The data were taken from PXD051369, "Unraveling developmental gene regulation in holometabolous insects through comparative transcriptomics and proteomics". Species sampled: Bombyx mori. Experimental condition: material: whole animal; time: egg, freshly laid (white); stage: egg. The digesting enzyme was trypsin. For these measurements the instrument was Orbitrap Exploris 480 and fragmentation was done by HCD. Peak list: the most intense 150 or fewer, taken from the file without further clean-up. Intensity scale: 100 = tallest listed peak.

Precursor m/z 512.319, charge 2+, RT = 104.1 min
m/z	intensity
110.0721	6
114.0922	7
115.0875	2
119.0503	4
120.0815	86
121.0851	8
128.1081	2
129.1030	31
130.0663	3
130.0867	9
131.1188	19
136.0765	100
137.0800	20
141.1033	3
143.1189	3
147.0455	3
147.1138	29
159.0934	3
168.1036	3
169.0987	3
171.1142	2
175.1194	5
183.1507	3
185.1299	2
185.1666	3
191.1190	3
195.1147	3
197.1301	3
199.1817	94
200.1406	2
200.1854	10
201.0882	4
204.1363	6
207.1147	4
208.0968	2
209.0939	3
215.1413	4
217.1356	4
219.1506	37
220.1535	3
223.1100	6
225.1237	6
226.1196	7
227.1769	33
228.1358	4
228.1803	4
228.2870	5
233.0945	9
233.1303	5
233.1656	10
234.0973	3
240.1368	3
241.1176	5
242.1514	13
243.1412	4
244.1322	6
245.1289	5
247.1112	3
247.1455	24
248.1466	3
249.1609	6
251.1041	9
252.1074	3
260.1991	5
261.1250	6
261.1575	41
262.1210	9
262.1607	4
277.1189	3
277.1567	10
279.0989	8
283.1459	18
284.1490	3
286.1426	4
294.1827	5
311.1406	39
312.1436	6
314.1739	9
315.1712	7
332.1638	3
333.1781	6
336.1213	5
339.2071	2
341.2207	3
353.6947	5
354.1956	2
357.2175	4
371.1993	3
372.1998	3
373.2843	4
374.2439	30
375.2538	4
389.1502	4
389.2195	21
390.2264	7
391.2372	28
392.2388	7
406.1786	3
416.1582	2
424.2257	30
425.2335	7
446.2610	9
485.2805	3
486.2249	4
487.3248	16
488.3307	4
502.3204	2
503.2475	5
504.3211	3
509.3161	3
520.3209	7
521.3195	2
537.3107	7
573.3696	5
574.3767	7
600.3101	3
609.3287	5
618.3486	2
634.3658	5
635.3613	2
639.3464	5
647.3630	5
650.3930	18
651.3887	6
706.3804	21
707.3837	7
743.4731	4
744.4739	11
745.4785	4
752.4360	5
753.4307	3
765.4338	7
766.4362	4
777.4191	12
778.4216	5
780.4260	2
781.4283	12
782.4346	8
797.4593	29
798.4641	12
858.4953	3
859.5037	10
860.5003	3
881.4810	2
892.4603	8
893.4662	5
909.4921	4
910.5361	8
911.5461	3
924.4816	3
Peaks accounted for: imm. Y = 136.0765, a2 = 199.1817, imm. F = 120.0815, y2 = 261.1575, int(FY) = 311.1406, b2 = 227.1769, y1-H2O = 129.1030, b3 = 374.2439, int(LFY) = 424.2257, y1 = 147.1138, y6 = 797.4593, imm. Y isotope = 137.0800, int(FY-CO) = 283.1459, b5 = 650.3930, y4 = 487.3248, y6 isotope = 798.4641, a2 isotope = 200.1854, int(YI) = 277.1567, b7-H2O = 859.5037, y1-NH3 = 130.0867, y7 = 910.5361, imm. F isotope = 121.0851, b4 = 537.3107, int(YI-CO) = 249.1609, int(FY) isotope = 312.1436, y2-NH3 = 244.1322, b2 isotope = 228.1803, y2 isotope = 262.1607, y4 isotope = 488.3307, int(IN) = 228.1358, y3-NH3 = 357.2175, a4 = 509.3161, int(FY-CO) isotope = 284.1490, y7 isotope = 911.5461, b7-H2O isotope = 860.5003, int(IIN) = 341.2207, int(IN-CO) = 200.1406, y6-NH3 = 780.4260
Likeliest peptide: LLFYIINK (confident, 99%)
Modifications: none | Calculated mass: 1022.6165 Da | Matched intensity: 53% | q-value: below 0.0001 | Observed mass: 1022.623 Da
Likely co-fragmented peptide: VFAPYLEGK, charge 2, m/z 512.28; its peaks: y2 = 204.1363, b2 = 247.1455, y3 = 333.1781, y4 = 446.2610, y5 = 609.3287, y6 = 706.3804, y7 = 777.4191, y8 = 924.4816